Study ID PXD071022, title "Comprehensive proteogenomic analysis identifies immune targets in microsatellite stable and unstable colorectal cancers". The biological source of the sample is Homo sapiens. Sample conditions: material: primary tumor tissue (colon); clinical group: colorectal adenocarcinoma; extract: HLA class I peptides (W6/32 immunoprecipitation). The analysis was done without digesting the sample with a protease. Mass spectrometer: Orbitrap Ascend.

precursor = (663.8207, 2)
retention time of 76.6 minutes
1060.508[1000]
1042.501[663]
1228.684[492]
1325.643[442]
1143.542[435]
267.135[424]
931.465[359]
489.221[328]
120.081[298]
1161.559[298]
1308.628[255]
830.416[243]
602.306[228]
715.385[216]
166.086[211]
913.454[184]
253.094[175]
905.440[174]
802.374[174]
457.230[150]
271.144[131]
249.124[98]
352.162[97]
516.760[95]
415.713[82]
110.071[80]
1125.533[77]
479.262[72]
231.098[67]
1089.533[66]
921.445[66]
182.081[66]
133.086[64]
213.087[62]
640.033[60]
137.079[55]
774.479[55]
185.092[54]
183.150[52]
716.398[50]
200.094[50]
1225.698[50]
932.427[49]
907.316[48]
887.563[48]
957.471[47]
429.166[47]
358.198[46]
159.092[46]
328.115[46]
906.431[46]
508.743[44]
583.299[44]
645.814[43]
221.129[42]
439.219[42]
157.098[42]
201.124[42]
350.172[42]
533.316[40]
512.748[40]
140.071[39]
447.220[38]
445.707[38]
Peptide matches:
- DHVHILDTETF: very high
Chemical formula: C59H87N15O20 | Calculated mass: 1325.6252 Da | Taxon: Homo sapiens | Stretches of unproven order: D1-H2
Peak assignments: 110.07 -> H immonium | 120.08 -> F immonium | 166.09 -> y1 | 213.09 -> internal TE-H2O | 231.10 -> internal TE | 249.12 -> y2-H2O | 253.09 -> b2 | 267.14 -> y2 | 352.16 -> b3 | 358.20 -> b6^2+ | 415.71 -> b7^2+ | 457.23 -> b8-H2O^2+ | 479.26 -> internal HILD | 489.22 -> b4 | 602.31 -> b5 | 715.39 -> b6 | 830.42 -> b7 | 913.45 -> b8-H2O | 931.47 -> b8 | 957.47 -> y8-H2O | 1042.50 -> b9-H2O | 1060.51 -> b9 | 1143.54 -> b10-H2O | 1161.56 -> b10